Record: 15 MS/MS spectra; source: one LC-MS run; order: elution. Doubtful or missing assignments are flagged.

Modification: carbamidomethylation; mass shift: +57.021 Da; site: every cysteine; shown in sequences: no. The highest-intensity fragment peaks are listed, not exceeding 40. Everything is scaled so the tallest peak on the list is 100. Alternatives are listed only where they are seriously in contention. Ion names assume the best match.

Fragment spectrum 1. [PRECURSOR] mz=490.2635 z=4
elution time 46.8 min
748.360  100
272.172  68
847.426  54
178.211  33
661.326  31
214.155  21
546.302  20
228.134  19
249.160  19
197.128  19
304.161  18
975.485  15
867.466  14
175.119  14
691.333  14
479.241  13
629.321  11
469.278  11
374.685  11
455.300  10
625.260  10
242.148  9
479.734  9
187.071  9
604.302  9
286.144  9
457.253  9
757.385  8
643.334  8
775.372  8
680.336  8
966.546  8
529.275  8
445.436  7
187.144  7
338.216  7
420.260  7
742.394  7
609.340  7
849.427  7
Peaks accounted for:
ion	m/z
y1 +R	175.12
y2 +E	304.16
y3 +K(+114.04)	546.30
y4 +D	661.33
y5 +S	748.36
y5^2	374.69
y6 +V	847.43
y7 +Q	975.49
b2 +QI	242.15
y3-NH3	529.28
y7-H2O^2	479.24
y7-NH3^2	479.73
a2	214.16
int(GE)	187.07
int(VQ)	228.13
Best candidate: QILTK(+114.04)GEVQVSDK(+114.04)ER
How sure: 0.85
Other candidates: nothing close
Modifications: a diglycine remnant of ubiquitin on K5 and a diglycine remnant of ubiquitin on K13; Precursor error: +1.0 ppm; Taxon: Homo sapiens

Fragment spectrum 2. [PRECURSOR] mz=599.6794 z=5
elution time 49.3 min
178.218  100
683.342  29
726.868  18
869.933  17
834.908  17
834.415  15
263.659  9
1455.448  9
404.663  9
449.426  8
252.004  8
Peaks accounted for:
ion	m/z
y12^2	726.87
y15^2 +GSA	834.42
y16^2 +A	869.93
b5	683.34
Best candidate: K(+114.04)PEDVLDDDDAGSAPLK(+114.04)SSGQHQNDK
How sure: 0.35
Other candidates: nothing close

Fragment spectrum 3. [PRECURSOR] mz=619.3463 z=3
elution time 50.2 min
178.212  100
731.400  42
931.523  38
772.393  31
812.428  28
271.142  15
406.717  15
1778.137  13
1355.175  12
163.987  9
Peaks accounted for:
ion	m/z
y6	731.40
y8 +SI	931.52
b7	812.43
b7^2	406.72
Best candidate: IK(+114.04)STNPGISIGDVAK(+114.04)K
How sure: 0.20
Other candidates: IK(+114.04)STNPGISIGDVAKK(+114.04), probability 0.05
The doubt is over which residue is modified.

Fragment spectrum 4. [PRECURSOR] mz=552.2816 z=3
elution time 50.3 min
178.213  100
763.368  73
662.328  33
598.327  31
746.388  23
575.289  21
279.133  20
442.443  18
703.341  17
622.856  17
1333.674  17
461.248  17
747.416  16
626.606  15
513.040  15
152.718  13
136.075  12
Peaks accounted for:
ion	m/z
y4	461.25
y5 +N	575.29
y6 +S	662.33
y7 +T	763.37
b5	598.33
Best candidate: K(+114.04)AVQGFFTSNNATR
How sure: 0.90
Other candidates: nothing close
Modifications: a diglycine remnant of ubiquitin on K1; Precursor error: +0.4 ppm; Taxon: Homo sapiens

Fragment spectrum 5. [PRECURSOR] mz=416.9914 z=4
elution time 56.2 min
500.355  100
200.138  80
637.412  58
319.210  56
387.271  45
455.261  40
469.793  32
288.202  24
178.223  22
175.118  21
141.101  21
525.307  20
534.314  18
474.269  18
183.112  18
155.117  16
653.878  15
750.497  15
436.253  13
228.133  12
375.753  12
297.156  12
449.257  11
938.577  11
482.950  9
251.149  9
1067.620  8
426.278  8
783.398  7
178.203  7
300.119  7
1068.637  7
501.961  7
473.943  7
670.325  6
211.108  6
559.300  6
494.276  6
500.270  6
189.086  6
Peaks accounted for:
ion	m/z
y1 +R	175.12
y2 +L	288.20
y3 +V	387.27
y4 +L	500.36
y5 +H	637.41
y5^2	319.21
y6 +L	750.50
y6^2	375.75
y7^2 +T	426.28
y8 +S	938.58
y8^2	469.79
y9 +E	1067.62
y9^2	534.31
b2 +NI	228.13
y9-H2O^2	525.31
b2-NH3	211.11
a2	200.14
int(ST)	189.09
int(LH)	251.15
Best candidate: NIQK(+114.04)ESTLHLVLR
How sure: 0.99
Other candidates: nothing close
Modifications: a diglycine remnant of ubiquitin on K4; Precursor error: -0.3 ppm

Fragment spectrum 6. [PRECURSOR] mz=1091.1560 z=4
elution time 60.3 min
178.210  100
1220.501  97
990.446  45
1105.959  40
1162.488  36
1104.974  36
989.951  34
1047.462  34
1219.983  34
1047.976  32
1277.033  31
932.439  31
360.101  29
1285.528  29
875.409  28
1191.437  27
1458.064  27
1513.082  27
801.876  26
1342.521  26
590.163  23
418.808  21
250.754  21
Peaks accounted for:
ion	m/z
y15^2	932.44
y16^2 +D	989.95
y17^2 +D	1047.46
y18^2 +D	1104.97
y19^2 +D	1162.49
y25-NH3^2	1513.08
int(DED)	360.10
y16^2 13C	990.45
Best candidate: LAADEDDDDDDEEDDDEDDDDDDFDDEEAEEKAPVK(+114.04)K with an M+1 precursor
How sure: 0.30
Other candidates: LAADEDDDDDDEEDDDEDDDDDDFDDEEAEEKAPVKK(+114.04) with an M+1 precursor, probability 0.20; LAADEDDDDDDEEDDDEDDDDDDFDDEEAEEK(+114.04)APVKK with an M+1 precursor, probability 0.10
The doubt is over which residue is modified.

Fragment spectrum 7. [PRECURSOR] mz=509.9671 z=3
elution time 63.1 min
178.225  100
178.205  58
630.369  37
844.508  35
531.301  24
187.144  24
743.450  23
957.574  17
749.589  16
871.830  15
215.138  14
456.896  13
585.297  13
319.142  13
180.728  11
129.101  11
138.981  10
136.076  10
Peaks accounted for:
ion	m/z
y3 +NK(+114.04)R	531.30
y4 +V	630.37
y5 +L	743.45
y6 +T	844.51
y7 +L	957.57
b2 +IT	215.14
a2	187.14
Best candidate: ITEQVLTLVNK(+114.04)R
How sure: 0.99
Other candidates: nothing close
Modifications: a diglycine remnant of ubiquitin on K11; Precursor error: +0.9 ppm; Taxon: Homo sapiens

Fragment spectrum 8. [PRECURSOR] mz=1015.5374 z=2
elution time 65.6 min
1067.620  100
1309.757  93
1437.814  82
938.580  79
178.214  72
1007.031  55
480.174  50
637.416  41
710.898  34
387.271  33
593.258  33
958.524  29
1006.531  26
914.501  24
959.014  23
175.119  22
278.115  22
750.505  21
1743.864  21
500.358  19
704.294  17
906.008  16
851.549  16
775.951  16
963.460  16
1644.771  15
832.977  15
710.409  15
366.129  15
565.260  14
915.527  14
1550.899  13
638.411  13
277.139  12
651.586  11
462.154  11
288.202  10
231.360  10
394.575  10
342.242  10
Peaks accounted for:
ion	m/z
y1 +R	175.12
y2 +L	288.20
y3 +V	387.27
y4 +L	500.36
y5 +H	637.42
y6 +L	750.51
y7 +T	851.55
y8 +S	938.58
y9 +E	1067.62
y10 +K(+114.04)	1309.76
y11 +Q	1437.81
y12 +I	1550.90
y12^2	775.95
y13^2 +N	832.98
y14^2 +Y	914.50
b3 +SDY	366.13
b4 +N	480.17
b5 +I	593.26
b7 +QK(+114.04)	963.46
y11-H2O^2	710.41
y11-NH3^2	710.90
y14-NH3^2	906.01
b4-H2O	462.15
b6-NH3	704.29
a5	565.26
p-H2O^2	1006.53
p-NH3^2	1007.03
int(YN)	278.12
Best candidate: SDYNIQK(+114.04)ESTLHLVLR
How sure: 0.99
Other candidates: nothing close
Modifications: a diglycine remnant of ubiquitin on K7; Precursor error: +0.5 ppm

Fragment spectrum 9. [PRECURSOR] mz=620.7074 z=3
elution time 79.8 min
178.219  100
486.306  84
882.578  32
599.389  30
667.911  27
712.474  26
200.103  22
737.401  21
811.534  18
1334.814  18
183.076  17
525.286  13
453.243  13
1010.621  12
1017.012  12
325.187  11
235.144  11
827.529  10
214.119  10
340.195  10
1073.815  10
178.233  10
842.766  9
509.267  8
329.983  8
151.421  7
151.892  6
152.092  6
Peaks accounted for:
ion	m/z
y3 +PK(+114.04)K	486.31
y4 +L	599.39
y5 +L	712.47
y6 +V	811.53
y7 +A	882.58
y8 +Q	1010.62
y11 +PNI	1334.81
y11^2	667.91
b2 +AQ	200.10
b8	737.40
y3-NH3^2	235.14
b2-NH3	183.08
b6-NH3	509.27
int(GGV)	214.12
int(LPN)	325.19
int(PK(+114.04))	340.20
int(PNIQ)	453.24
Best candidate: AQGGVLPNIQAVLLPK(+114.04)K
How sure: 0.95
Other candidates: nothing close
Modifications: a diglycine remnant of ubiquitin on K16; Precursor error: +0.6 ppm

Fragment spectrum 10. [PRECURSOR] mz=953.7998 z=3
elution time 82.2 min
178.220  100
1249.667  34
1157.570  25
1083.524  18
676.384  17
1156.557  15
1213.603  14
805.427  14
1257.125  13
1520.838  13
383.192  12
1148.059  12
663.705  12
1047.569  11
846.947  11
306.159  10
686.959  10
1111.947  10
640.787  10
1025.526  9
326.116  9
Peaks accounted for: none made
Best candidate: no confident match

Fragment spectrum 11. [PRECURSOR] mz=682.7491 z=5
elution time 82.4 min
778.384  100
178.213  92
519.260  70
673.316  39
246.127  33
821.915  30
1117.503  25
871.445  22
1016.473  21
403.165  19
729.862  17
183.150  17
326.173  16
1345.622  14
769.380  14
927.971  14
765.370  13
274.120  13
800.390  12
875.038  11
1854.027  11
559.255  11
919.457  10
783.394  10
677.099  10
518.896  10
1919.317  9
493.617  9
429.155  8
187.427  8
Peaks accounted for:
ion	m/z
y8	800.39
y10 +DT	1016.47
y11 +T	1117.50
y11^2	559.26
y13 +DL	1345.62
y13^2	673.32
y14^2 +L	729.86
y15^2 +P	778.38
y15^3	519.26
b2 +CL	274.12
b3 +E	403.17
b12^2	765.37
b13^2 +L	821.92
b14^2 +V	871.45
b15^2 +L	927.97
y15-H2O^2	769.38
b15-NH3^2	919.46
a2	246.13
int(PLD)	326.17
Best candidate: CLEN(+0.98)GNLK(+114.04)EKDILVLPLDLTDTGSHEAATK
How sure: 0.70
Other candidates: CLENGN(+0.98)LK(+114.04)EKDILVLPLDLTDTGSHEAATK, probability 0.20
Taxon: Homo sapiens

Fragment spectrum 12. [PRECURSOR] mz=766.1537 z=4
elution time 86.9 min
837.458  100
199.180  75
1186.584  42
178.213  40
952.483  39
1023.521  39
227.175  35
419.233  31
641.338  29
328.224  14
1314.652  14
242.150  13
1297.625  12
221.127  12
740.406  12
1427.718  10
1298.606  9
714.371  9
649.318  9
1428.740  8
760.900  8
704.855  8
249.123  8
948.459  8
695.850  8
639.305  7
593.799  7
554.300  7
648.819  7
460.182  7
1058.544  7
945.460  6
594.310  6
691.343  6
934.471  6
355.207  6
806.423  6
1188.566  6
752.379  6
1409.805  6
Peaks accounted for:
ion	m/z
y3 +HAK	355.21
y5 +AQ	554.30
y6 +S	641.34
y7 +V	740.41
y8 +P	837.46
y8^2	419.23
y9 +D	952.48
y10 +A	1023.52
y11 +Y	1186.58
y11^2	593.80
y12 +Q	1314.65
y13 +L	1427.72
y13^2	714.37
y15^2 +AL	806.42
b2 +II	227.18
b3 +T	328.22
b12^2	760.90
y9-H2O	934.47
y12-NH3	1297.63
y12-H2O^2	648.82
y12-NH3^2	649.32
b12-NH3^2	752.38
a2	199.18
int(TF-CO)	221.13
int(LQ)	242.15
int(TF)	249.12
Best candidate: IITFTK(+114.04)NNQFQALLQYADPVSAQHAK with an M+1 precursor
How sure: 0.98
Other candidates: nothing close
Modifications: a diglycine remnant of ubiquitin on K6; Taxon: Homo sapiens

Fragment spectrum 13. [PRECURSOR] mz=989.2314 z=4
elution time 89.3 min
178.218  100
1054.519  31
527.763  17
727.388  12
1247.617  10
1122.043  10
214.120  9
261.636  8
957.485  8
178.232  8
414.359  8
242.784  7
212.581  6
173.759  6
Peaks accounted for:
ion	m/z
y5	727.39
y7 +TE	957.49
y8 +P	1054.52
y8^2	527.76
b2 +NV	214.12
Best candidate: NVYATTVGTPYK(+114.04)GGNLYHTDVSLFGEPTEFEYLR with an M+1 precursor
How sure: 0.60
Other candidates: nothing close

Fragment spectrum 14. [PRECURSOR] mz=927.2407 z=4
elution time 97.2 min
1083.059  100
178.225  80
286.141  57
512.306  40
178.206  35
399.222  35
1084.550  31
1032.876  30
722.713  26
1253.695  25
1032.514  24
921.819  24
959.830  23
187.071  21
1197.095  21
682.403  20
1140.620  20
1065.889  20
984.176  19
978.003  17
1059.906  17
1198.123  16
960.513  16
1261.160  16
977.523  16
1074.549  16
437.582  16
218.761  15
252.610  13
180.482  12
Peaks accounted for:
ion	m/z
y6	682.40
y10	1253.70
y17^2	977.52
y19^2 +PN	1083.06
y21^2 +DL	1197.10
y22^2 +Q	1261.16
y23^3 +K(+114.04)	921.82
y24^3 +N	959.83
y26^3 +FA	1032.51
b2 +DA	187.07
b3 +V	286.14
b4 +L	399.22
b5 +L	512.31
b17^2	978.00
y19-NH3^2	1074.55
Best candidate: DAVLLVFANK(+114.04)QDLPNAMNAAEITDK(+114.04)LGLHSLR
How sure: 0.35
Other candidates: nothing close

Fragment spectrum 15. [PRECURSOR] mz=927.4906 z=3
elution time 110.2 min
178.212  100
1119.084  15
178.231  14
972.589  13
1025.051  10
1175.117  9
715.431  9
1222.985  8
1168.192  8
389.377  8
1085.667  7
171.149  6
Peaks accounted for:
ion	m/z
y7	715.43
y10 +ASV	972.59
y11 +I	1085.67
y18^2	1025.05
Best candidate: AATSTLSVCDFLGEK(+114.04)IASVLGISTPK with an M+1 precursor
How sure: 0.60
Other candidates: nothing close

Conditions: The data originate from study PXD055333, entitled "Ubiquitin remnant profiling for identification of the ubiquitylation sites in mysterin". Sampled organism(s): Homo sapiens. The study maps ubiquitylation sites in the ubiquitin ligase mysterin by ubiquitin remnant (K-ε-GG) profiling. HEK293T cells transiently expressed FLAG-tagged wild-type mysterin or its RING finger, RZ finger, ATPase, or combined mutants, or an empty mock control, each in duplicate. Conditions of this sample: strain: HEK293T; material: cells; extract: K-ε-GG ubiquitin remnant peptide enrichment. Proteolysis: trypsin. The mass spectrometer used was Orbitrap Fusion Lumos, with HCD as the fragmentation method.